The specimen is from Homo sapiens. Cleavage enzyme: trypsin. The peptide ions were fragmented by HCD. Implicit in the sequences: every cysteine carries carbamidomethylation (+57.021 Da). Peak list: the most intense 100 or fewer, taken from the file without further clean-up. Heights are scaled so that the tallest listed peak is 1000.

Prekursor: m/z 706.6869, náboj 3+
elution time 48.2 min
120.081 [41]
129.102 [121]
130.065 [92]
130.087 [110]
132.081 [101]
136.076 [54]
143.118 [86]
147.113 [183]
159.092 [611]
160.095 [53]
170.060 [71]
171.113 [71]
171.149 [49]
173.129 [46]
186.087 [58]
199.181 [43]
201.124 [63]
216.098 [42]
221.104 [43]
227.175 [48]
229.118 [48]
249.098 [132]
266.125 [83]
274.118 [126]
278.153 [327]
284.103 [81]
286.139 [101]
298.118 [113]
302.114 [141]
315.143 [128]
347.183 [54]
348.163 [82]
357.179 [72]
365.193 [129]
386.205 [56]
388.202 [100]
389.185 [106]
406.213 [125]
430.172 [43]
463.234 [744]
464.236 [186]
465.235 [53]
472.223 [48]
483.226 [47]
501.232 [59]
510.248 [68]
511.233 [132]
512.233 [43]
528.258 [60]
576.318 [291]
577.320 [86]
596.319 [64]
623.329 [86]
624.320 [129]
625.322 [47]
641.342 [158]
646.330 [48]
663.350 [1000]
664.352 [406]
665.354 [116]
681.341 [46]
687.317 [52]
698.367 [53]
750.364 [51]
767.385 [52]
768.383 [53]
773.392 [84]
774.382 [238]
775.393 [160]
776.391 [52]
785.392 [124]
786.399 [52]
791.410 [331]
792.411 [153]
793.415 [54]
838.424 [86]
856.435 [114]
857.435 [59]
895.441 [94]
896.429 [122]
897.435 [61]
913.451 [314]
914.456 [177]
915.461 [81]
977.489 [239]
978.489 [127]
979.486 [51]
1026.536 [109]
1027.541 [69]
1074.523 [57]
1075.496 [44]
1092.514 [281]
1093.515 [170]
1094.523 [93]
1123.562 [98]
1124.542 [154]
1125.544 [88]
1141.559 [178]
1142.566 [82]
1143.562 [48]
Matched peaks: 129.102 -> y1-H2O, 130.087 -> y1-NH3, 136.076 -> immonium Y, 143.118 -> internal-IG-CO, 147.113 -> y1, 159.092 -> immonium W, 160.095 -> immonium W+i, 171.113 -> internal-IG, 173.129 -> internal-SL-CO, 186.087 -> internal-GQ, 201.124 -> internal-SL, 216.098 -> internal-QS, 229.118 -> internal-LD, 249.098 -> b2-NH3, 266.125 -> b2, 274.118 -> internal-DW-CO, 278.153 -> y2, 286.139 -> internal-GLD, 302.114 -> internal-DW, 315.143 -> internal-WQ, 347.183 -> b3-H2O, 348.163 -> b3-NH3, 357.179 -> internal-AGLD, 365.193 -> b3, 386.205 -> internal-QSLG, 388.202 -> y3-H2O, 389.185 -> y3-NH3, 406.213 -> y3, 430.172 -> internal-DWQ, 463.234 -> y4, 464.236 -> y4+i, 465.235 -> y4+2i, 472.223 -> internal-GLDW, 510.248 -> b4-H2O, 511.233 -> b4-NH3, 512.233 -> b4-NH3+i, 528.258 -> b4, 576.318 -> y5, 577.320 -> y5+i, 623.329 -> b5-H2O, 624.320 -> b5-NH3, 625.322 -> b5-NH3+i, 641.342 -> b5, 646.330 -> y6-NH3, 663.350 -> y6, 664.352 -> y6+i, 665.354 -> y6+2i, 681.341 -> b6-NH3, 698.367 -> b6, 767.385 -> b7-H2O, 773.392 -> y7-H2O, 774.382 -> y7-NH3, 775.393 -> y7-NH3+i, 776.391 -> y7-NH3+2i, 785.392 -> b7, 786.399 -> b7+i, 791.410 -> y7, 792.411 -> y7+i, 793.415 -> y7+2i, 838.424 -> b8-H2O, 856.435 -> b8, 857.435 -> b8+i, 895.441 -> b9-H2O, 896.429 -> b9-NH3, 897.435 -> b9-NH3+i, 913.451 -> b9, 914.456 -> b9+i, 915.461 -> b9+2i, 977.489 -> y8, 978.489 -> y8+i, 979.486 -> y8+2i, 1026.536 -> b10, 1027.541 -> b10+i, 1075.496 -> y9-NH3, 1092.514 -> y9, 1093.515 -> y9+i, 1094.523 -> y9+2i, 1123.562 -> b11-H2O, 1124.542 -> b11-NH3, 1125.544 -> b11-NH3+i, 1141.559 -> b11, 1142.566 -> b11+i, 1143.562 -> b11+2i
Candidates:
- QHVYIGSAGLDWQSLGQMK, high
Elemental formula: C94H144N26O28S
Theoretical neutral mass: 2117.0364 Da
Intensity explained: 91%
Protein match: Inactive phospholipase D5 (PLD5, Q8N7P1)
Location: 229-247
Observed mass: 2117.039 Da
Order taken from the database: Q1-H2